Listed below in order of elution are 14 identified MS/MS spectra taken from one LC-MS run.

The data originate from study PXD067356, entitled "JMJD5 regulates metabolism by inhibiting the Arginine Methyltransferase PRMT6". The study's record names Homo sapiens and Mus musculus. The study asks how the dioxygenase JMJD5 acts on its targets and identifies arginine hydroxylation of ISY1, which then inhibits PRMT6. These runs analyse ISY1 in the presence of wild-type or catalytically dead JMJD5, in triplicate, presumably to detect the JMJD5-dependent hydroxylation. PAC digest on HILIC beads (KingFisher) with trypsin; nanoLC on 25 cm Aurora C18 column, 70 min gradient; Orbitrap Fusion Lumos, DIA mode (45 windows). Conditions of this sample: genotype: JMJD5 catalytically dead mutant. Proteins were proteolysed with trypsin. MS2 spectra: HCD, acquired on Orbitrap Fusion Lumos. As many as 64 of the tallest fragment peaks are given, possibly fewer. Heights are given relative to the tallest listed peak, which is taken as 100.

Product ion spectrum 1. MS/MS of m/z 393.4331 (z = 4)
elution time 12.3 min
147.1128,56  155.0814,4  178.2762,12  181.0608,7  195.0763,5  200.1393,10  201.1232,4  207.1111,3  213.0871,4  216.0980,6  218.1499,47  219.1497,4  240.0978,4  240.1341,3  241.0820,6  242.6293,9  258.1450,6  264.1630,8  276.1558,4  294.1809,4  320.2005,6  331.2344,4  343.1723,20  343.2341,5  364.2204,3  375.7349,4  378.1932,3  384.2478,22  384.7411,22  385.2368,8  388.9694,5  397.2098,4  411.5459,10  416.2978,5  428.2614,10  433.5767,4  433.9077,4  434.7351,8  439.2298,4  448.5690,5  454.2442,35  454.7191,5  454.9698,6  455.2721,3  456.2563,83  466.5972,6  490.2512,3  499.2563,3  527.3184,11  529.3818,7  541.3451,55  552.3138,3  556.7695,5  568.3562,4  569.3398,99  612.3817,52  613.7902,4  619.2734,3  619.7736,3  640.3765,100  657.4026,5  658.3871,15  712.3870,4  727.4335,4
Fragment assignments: 147.11: y1, 276.16: y2, 207.11: y3 2+, 242.63: y4 2+, 378.19: y6 2+, 434.74: y7 2+, 499.26: y8 2+, 556.77: y9 2+, 613.79: y10 2+, 216.10: b2, 258.15: y2-H2O, 490.25: y8-H2O 2+
Possible peptides:
#1 SQENDELRDAHEK (good, 90%)
Stretches of unproven order: S1-Q2, R8-D9

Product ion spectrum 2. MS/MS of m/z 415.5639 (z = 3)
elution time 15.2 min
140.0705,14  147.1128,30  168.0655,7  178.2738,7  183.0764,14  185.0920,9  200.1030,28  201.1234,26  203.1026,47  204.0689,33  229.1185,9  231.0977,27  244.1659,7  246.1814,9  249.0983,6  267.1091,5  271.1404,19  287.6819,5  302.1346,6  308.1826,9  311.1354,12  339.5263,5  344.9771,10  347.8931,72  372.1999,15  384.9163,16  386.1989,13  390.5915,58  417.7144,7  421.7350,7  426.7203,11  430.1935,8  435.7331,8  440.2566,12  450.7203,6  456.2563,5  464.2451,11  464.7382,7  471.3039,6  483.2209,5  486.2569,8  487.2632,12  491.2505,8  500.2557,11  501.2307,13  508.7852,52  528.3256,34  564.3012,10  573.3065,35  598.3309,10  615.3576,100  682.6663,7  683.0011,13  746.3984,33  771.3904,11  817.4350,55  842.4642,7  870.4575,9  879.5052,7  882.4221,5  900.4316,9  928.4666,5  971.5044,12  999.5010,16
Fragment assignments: 147.11: y1, 246.18: y2, 879.51: y7, 440.26: y7 2+, 508.79: y8 2+, 339.53: y8 3+, 573.31: y9 2+, 229.12: b2, 426.72: b7 2+, 999.50: b8, 500.26: b8 2+, 564.30: y9-H2O 2+, 417.71: b7-H2O 2+, 491.25: b8-H2O 2+, 201.12: a2, 971.50: a8, 487.26: int. QRTT
Possible peptides:
#1 VEHQRTTFVK (firm, 99%)
Stretches of unproven order: Q4-T7
Probable second peptide in the scan: TEAQAMSGARPK (3+), giving 231.10: b2, 244.17: y2, 302.13: b3, 430.19: b4, 471.30: y4, 501.23: b5, 528.33: y5, 615.36: y6, 746.40: y7, 817.44: y8

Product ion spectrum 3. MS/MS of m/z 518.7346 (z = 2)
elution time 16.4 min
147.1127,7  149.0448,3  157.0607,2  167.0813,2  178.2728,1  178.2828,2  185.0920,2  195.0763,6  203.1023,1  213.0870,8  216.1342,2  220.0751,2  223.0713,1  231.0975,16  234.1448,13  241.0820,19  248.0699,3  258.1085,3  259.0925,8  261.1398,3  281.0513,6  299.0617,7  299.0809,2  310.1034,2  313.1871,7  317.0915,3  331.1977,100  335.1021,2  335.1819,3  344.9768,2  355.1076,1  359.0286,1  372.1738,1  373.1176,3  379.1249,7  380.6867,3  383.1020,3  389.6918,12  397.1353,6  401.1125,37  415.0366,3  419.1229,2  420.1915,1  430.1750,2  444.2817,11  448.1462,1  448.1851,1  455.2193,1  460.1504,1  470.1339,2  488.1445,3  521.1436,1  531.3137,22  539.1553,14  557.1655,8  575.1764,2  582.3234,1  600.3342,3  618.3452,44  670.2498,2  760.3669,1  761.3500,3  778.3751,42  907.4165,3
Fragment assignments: 147.11: y1, 234.14: y2, 331.20: y3, 444.28: y4, 531.31: y5, 618.35: y6, 778.38: y7, 389.69: y7 2+, 907.42: y8, 259.09: b2, 419.12: b3, 216.13: y2-H2O, 313.19: y3-H2O, 600.33: y6-H2O, 760.37: y7-H2O, 761.35: y7-NH3, 380.69: y7-H2O 2+, 241.08: b2-H2O, 401.11: b3-H2O, 488.14: b4-H2O, 575.18: b5-H2O, 231.10: a2, 167.08: int. PS-H2O, 185.09: int. PS, 220.08: int. C(cam)S-CO, 248.07: int. C(cam)S, 317.09: int. C(cam)SS-H2O, 335.10: int. C(cam)SS, 448.19: int. C(cam)SSL
Possible peptides:
#1 EEC(cam)SSLPSK (firm, 99%)
Stretches of unproven order: none

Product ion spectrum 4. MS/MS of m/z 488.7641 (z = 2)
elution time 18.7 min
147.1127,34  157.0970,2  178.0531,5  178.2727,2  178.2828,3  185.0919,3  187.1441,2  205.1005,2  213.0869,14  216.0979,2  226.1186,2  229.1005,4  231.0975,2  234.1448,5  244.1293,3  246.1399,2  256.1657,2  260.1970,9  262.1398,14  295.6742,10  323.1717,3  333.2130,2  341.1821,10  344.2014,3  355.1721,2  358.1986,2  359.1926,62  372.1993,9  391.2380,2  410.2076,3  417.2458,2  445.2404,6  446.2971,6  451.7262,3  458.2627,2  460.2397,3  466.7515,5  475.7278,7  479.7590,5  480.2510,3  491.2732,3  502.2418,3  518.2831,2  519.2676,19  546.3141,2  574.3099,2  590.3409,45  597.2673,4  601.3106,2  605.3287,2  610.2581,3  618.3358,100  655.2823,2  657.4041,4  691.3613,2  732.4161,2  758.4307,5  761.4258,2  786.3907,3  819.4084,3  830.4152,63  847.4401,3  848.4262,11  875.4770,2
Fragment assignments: 147.11: y1, 262.14: y2, 359.19: y3, 458.26: y4, 605.33: y5, 761.43: y6, 875.48: y7, 216.10: b2, 372.20: b3, 519.27: b4, 618.34: b5, 358.20: b6 2+, 830.42: b7, 244.13: y2-H2O, 341.18: y3-H2O, 355.17: b3-NH3, 502.24: b4-NH3, 601.31: b5-NH3, 344.20: a3, 491.27: a4, 590.34: a5, 479.76: precursor-H2O 2+, 480.25: precursor-NH3 2+, 185.09: int. PD-CO, 213.09: int. PD
Possible peptides:
#1 TNRFVPDK (firm, 99%)
Stretches of unproven order: none

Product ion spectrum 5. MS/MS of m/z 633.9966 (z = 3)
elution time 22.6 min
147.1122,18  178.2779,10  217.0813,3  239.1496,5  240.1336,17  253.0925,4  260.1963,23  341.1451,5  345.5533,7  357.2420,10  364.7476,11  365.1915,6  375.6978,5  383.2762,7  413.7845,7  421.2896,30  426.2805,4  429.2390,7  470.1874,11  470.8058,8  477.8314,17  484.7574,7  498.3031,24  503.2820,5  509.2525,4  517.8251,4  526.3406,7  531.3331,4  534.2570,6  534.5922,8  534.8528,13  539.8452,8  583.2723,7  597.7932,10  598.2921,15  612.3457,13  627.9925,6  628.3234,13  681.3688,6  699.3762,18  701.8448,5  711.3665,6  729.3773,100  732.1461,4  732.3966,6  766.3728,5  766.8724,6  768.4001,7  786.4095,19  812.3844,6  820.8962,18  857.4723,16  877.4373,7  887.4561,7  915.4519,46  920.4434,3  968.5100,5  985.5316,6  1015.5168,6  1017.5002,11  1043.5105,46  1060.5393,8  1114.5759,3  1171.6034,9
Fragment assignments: 147.11: y1, 260.20: y2, 503.28: y4, 729.38: y6, 365.19: y6 2+, 857.47: y7, 429.24: y7 2+, 985.53: y8, 1114.58: y9, 701.84: y12 2+, 383.28: b3, 498.30: b4, 612.35: b5, 699.38: b6, 786.41: b7, 915.45: b8, 1043.51: b9, 1171.60: b10, 820.90: b14 2+, 877.44: b15 2+, 711.37: y6-H2O, 968.51: y8-NH3, 484.76: y8-NH3 2+, 681.37: b6-H2O, 768.40: b7-H2O, 812.38: b14-NH3 2+, 887.46: a8, 1015.52: a9, 627.99: precursor-H2O 3+, 628.32: precursor-NH3 3+, 217.08: int. SE, 341.15: int. PEN, 470.19: int. PENE, 583.27: int. PENEL
Possible peptides:
#1 RIIDNSSEQKPENELK (firm, 99%)
Stretches of unproven order: R1-I3, P11-E12, N13-E14

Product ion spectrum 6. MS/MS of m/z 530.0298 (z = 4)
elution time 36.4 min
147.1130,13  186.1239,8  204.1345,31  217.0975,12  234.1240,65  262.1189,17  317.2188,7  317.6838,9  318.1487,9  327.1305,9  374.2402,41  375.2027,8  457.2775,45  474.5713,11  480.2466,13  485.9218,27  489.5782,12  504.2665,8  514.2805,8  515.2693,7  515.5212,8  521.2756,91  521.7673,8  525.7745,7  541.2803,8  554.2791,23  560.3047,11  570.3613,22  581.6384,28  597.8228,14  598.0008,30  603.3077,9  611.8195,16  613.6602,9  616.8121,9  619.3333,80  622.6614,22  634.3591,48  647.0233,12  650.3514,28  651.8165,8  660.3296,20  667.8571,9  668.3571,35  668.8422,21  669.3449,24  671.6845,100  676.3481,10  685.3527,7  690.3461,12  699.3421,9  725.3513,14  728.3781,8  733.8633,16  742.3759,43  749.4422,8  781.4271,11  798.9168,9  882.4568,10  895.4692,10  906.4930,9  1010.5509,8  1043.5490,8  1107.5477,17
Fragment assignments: 147.11: y1, 204.13: y2, 317.22: y3, 374.24: y4, 521.28: y5, 634.36: y6, 317.68: y6 2+, 781.43: y7, 895.47: y8, 1107.55: y10, 554.28: y10 2+, 667.86: y12 2+, 581.64: y15 3+, 619.33: y16 3+, 262.12: b2, 375.20: b3, 668.36: b5, 882.46: b7, 1010.55: b8, 611.82: b10 2+, 668.84: b11 2+, 742.38: b12 2+, 798.92: b13 2+, 186.12: y2-H2O, 457.28: y5-CH4SO, 570.36: y6-CH4SO, 1043.55: y10-CH4SO, 650.35: b5-H2O, 603.31: b10-NH3 2+, 660.33: b11-NH3 2+, 733.86: b12-NH3 2+, 234.12: a2, 525.77: precursor-NH3 4+, 318.15: int. LM(ox)G, 327.13: int. PDN, 669.34: b11 2+ isotope
Possible peptides:
#1 NFIHRDVKPDNFLM(ox)GLGK (firm, 99%)
Stretches of unproven order: N1-F2, H4-R5, P9-D10

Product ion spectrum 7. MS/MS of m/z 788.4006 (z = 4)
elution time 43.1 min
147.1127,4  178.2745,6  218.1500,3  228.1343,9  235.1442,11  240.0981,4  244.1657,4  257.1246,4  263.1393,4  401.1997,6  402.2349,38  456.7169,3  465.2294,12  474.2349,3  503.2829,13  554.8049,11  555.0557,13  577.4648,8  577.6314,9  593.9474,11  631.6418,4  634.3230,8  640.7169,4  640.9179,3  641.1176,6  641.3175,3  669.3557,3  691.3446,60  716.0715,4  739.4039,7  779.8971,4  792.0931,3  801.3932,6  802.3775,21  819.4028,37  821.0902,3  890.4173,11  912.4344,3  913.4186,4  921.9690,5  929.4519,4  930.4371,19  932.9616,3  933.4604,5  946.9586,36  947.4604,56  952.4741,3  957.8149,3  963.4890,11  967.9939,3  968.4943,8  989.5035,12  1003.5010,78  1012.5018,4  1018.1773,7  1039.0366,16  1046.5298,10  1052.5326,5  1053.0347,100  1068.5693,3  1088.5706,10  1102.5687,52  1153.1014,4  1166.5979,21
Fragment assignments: 147.11: y1, 218.15: y2, 402.23: y4, 503.28: y5, 634.32: y6, 691.34: y7, 819.40: y8, 947.46: y9, 474.23: y9 2+, 1046.53: y10, 963.49: y25 3+, 263.14: b2, 890.42: b14 2+, 593.95: b14 3+, 946.96: b15 2+, 631.64: b15 3+, 1003.50: b16 2+, 1053.03: b17 2+, 1102.57: b18 2+, 1166.60: b19 2+, 801.39: y8-H2O, 802.38: y8-NH3, 401.20: y8-H2O 2+, 929.45: y9-H2O, 930.44: y9-NH3, 465.23: y9-H2O 2+, 235.14: a2, 228.13: int. NI, 257.12: int. QQ
Possible peptides:
#1 VYC(cam)QRMQEENITRALIVVQQGMTPSAK (firm, 99%)
Stretches of unproven order: V1-Y2, C3-A14, P24-S25

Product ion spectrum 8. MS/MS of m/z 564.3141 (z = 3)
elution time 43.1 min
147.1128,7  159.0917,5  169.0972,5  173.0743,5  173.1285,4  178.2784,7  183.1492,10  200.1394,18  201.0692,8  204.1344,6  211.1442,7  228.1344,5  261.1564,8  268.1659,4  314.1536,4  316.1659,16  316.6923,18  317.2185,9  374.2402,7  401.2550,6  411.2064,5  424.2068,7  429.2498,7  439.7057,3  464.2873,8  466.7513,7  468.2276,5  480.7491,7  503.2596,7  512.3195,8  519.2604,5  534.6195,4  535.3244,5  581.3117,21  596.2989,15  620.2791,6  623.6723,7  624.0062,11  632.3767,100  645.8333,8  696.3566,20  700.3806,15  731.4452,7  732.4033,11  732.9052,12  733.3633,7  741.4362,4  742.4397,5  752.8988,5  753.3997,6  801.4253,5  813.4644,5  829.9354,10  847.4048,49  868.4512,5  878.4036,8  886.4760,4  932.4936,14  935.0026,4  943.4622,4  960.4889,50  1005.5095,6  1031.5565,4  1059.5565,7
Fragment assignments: 147.11: y1, 204.13: y2, 317.22: y3, 464.29: y4, 535.32: y5, 268.17: y5 2+, 632.38: y6, 316.69: y6 2+, 731.45: y7, 732.40: y13 2+, 228.13: b2, 733.36: b6, 847.40: b7, 424.21: b7 2+, 960.49: b8, 480.75: b8 2+, 1059.56: b9, 943.46: b8-NH3, 200.14: a2, 932.49: a8, 1031.56: a9, 169.10: int. PA, 316.17: int. PAF, 429.25: int. PAFL, 732.91: y13 2+ isotope
Possible peptides:
#1 NIARDYNLVPAFLGK (firm, 99%)
Stretches of unproven order: N1-I2, A3-Y6

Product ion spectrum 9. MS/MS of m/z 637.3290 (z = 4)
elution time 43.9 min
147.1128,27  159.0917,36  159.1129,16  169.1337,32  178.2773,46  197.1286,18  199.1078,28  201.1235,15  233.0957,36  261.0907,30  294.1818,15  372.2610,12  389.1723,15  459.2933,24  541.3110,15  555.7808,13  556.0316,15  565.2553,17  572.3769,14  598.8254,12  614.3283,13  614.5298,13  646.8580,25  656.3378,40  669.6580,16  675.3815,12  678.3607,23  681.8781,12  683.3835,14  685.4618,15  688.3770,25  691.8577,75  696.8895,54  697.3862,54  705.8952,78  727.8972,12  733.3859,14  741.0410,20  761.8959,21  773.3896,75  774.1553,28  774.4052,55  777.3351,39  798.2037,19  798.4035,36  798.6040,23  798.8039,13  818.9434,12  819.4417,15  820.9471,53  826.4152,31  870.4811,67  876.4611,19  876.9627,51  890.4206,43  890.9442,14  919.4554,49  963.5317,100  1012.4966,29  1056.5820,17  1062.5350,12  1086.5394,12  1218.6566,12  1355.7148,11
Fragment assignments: 147.11: y1, 372.26: y3, 459.29: y4, 572.38: y5, 685.46: y6, 1218.66: y11, 1355.71: y12, 678.36: y12 2+, 727.90: y13 2+, 820.95: y15 2+, 870.48: y16 2+, 963.53: y18 2+, 1056.58: y20 2+, 261.09: b2, 233.10: a2
Possible peptides:
#1 MESSSVSVVSVVHDTSTELLSPKK (firm, 99%)
Stretches of unproven order: M1-E2, S5-V6, S7-V8, S10-V11, D14-E18, P22-K23

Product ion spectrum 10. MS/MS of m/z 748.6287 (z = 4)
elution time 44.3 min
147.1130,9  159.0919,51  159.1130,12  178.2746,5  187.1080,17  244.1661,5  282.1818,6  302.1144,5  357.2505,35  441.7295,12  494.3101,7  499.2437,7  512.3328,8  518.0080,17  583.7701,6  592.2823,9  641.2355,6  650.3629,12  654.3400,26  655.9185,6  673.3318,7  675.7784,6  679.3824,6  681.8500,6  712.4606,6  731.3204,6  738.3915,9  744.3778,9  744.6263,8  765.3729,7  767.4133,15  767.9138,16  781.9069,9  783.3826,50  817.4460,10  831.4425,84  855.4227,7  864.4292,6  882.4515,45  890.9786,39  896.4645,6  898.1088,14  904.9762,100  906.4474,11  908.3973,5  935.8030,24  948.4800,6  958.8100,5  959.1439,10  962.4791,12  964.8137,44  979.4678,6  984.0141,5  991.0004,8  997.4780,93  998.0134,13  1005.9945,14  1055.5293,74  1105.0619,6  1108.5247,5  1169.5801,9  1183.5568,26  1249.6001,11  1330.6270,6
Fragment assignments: 147.11: y1, 357.25: y3, 494.31: y4, 654.34: y5, 783.38: y6, 882.45: y7, 441.73: y7 2+, 997.48: y8, 499.24: y8 2+, 1183.56: y9, 592.28: y9 2+, 1330.63: y10, 864.43: y21 3+, 898.11: y22 3+, 935.80: y23 3+, 964.81: y24 3+, 187.11: b2, 650.36: b12 2+, 767.41: b14 2+, 831.44: b15 2+, 904.98: b16 2+, 998.01: b17 2+, 1055.53: b18 2+, 1105.06: b19 2+, 1169.58: b20 2+, 1249.60: b21 2+, 979.47: y8-H2O, 583.77: y9-NH3 2+, 1108.52: y18-H2O 2+, 282.18: b3-H2O, 896.46: b16-NH3 2+, 159.11: a2, 744.38: precursor-NH3 4+, 302.11: int. WD, 159.09: imm W, 744.63: precursor-NH3 4+ isotope, 767.91: b14 2+ isotope
Possible peptides:
#1 VSITFLPRGRGDYAQFWDVEC(cam)HPLK (firm, 99%)
Stretches of unproven order: F5-D12, Y13-A14, P23-L24

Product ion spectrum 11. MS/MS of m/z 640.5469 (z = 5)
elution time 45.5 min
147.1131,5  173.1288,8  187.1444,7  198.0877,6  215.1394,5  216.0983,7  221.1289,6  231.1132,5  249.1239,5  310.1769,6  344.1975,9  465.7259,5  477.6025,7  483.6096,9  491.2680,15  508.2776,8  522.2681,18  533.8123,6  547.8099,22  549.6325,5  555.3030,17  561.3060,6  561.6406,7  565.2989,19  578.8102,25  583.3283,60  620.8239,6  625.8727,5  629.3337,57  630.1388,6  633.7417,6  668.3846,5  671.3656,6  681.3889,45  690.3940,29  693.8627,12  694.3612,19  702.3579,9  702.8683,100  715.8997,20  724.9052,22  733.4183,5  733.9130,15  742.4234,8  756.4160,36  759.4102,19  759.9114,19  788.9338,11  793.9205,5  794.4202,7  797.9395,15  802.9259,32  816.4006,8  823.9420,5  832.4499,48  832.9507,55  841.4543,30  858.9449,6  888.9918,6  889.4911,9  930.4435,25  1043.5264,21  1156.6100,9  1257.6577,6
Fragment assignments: 147.11: y1, 310.18: y2, 508.28: y4, 565.30: y5, 702.36: y6, 816.40: y7, 930.44: y8, 465.73: y8 2+, 1043.53: y9, 522.27: y9 2+, 1156.61: y10, 578.81: y10 2+, 1257.66: y11, 629.33: y11 2+, 702.87: y12 2+, 759.41: y13 2+, 802.93: y14 2+, 756.42: b6, 491.27: b8 2+, 547.81: b9 2+, 583.33: b10 2+, 690.39: b12 2+, 733.91: b13 2+, 797.94: b14 2+, 841.45: b15 2+, 561.31: b15 3+, 620.82: y11-NH3 2+, 693.86: y12-H2O 2+, 694.36: y12-NH3 2+, 793.92: y14-H2O 2+, 794.42: y14-NH3 2+, 681.39: b12-H2O 2+, 724.91: b13-H2O 2+, 788.93: b14-H2O 2+, 832.45: b15-H2O 2+, 888.99: b16-H2O 2+, 889.49: b16-NH3 2+, 187.14: int. LT-CO, 198.09: int. SQ-H2O, 215.14: int. LT, 216.10: int. SQ, 221.13: int. FT-CO, 231.11: int. FT-H2O, 249.12: int. FT, 561.64: b15 3+ isotope, 759.91: y13 2+ isotope, 832.95: b15-H2O 2+ isotope
Possible peptides:
#1 LVSRYHPQIALTSQSLFTLLNNHGPTYK (firm, 99%)
Stretches of unproven order: L1-H6, P7-Q8, L11-T12, P25-T26

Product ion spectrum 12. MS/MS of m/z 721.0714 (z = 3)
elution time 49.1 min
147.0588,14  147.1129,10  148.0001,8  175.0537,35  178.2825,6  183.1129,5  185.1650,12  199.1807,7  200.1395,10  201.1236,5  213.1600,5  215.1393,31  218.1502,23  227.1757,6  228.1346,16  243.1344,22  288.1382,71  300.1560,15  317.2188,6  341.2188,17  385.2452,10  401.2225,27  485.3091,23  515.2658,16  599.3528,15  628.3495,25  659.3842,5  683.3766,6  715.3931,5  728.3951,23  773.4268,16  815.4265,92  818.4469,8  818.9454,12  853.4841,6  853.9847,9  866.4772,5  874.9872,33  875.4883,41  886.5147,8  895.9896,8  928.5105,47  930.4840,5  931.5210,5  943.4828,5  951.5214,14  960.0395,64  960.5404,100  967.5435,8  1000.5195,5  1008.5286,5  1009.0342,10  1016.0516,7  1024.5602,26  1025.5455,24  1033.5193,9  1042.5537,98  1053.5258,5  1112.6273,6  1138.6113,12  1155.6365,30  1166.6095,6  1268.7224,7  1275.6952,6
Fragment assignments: 147.11: y1, 659.38: y5, 773.43: y6, 886.51: y7, 818.45: y13 2+, 874.99: y14 2+, 931.52: y15 2+, 960.04: y16 2+, 1024.56: y17 2+, 683.38: y17 3+, 243.13: b2, 300.16: b3, 1112.63: b10, 1275.70: b11, 200.14: y3-NH3 2+, 866.48: y14-NH3 2+, 951.52: y16-NH3 2+, 1016.05: y17-NH3 2+, 215.14: a2, 715.39: precursor-NH3 3+, 385.25: int. GIIT, 818.95: y13 2+ isotope, 875.49: y14 2+ isotope, 960.54: y16 2+ isotope
Possible peptides:
#1 LEGIITRVETYLNENLRK (firm, 99%)
Stretches of unproven order: T6-T10, E14-R17

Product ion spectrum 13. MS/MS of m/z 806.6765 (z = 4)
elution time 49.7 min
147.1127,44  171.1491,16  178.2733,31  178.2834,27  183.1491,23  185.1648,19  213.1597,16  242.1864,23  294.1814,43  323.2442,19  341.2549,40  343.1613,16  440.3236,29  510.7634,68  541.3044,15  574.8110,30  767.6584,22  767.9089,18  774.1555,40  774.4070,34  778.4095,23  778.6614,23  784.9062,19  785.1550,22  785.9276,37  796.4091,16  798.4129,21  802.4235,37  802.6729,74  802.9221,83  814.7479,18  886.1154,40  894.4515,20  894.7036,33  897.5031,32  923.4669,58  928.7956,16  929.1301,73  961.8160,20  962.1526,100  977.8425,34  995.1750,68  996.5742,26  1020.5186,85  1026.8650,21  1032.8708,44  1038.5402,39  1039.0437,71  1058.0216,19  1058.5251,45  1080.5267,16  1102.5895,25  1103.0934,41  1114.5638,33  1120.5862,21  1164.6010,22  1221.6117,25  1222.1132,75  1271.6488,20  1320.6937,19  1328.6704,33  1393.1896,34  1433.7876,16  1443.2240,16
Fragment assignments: 147.11: y1, 294.18: y2, 923.47: y8, 1020.52: y9, 510.76: y9 2+, 574.81: y10 2+, 1058.02: y18 2+, 1114.56: y19 2+, 1221.61: y21 2+, 814.75: y21 3+, 928.80: y24 3+, 961.82: y25 3+, 242.19: b2, 341.25: b3, 440.32: b4, 897.50: b8, 996.57: b9, 1038.54: b18 2+, 1102.59: b19 2+, 323.24: b3-H2O, 802.42: precursor-NH3 4+, 343.16: int. VEN, 802.67: precursor-NH3 4+ isotope, 802.92: precursor-NH3 4+ 2nd isotope, 1039.04: b18 2+ isotope, 1058.53: y18 2+ isotope, 1103.09: b19 2+ isotope
Possible peptides:
#1 KLVVENVDVLTQMRTSFDKPDQMAALFK (good, 90%)
Stretches of unproven order: K1-L2, E5-V7, T11-D18, D21-L26

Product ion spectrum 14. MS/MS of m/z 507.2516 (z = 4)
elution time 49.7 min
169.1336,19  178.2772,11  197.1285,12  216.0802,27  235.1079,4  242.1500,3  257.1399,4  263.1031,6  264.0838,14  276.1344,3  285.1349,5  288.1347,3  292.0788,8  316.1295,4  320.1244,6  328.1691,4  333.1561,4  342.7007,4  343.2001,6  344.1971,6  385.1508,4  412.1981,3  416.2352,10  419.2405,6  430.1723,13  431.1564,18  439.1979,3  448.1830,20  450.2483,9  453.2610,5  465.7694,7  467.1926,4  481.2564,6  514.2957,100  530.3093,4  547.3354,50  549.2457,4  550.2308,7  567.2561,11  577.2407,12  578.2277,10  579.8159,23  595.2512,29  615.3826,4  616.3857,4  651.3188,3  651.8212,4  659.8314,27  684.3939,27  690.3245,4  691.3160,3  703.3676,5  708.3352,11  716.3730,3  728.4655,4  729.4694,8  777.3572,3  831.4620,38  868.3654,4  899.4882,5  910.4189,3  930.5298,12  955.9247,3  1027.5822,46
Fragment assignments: 547.34: y4, 684.39: y5, 342.70: y5 2+, 831.46: y6, 416.24: y6 2+, 930.53: y7, 465.77: y7 2+, 1027.58: y8, 514.30: y8 2+, 343.20: y8 3+, 579.82: y9 2+, 659.83: y10 2+, 716.37: y11 2+, 333.16: b3, 448.18: b4, 595.25: b5, 708.34: b6, 868.37: b7, 530.31: y4-NH3, 651.32: y10-NH3 2+, 316.13: b3-NH3, 430.17: b4-H2O, 431.16: b4-NH3, 577.24: b5-H2O, 578.23: b5-NH3, 690.32: b6-H2O, 567.26: a5, 169.13: int. PV-CO, 197.13: int. PV, 235.11: int. FD-CO, 257.14: int. FH-CO, 263.10: int. FD, 264.08: int. C(cam)M-CO, 285.13: int. FH, 292.08: int. C(cam)M, 320.12: int. GFD, 328.17: int. MPV, 344.20: int. PVF, 467.19: int. GFDF, 481.26: int. PVFH, 651.82: y10-NH3 2+ isotope
Possible peptides:
#1 QGFDFLC(cam)MPVFHPRFK (firm, 99%)
Stretches of unproven order: Q1-F3, P13-K16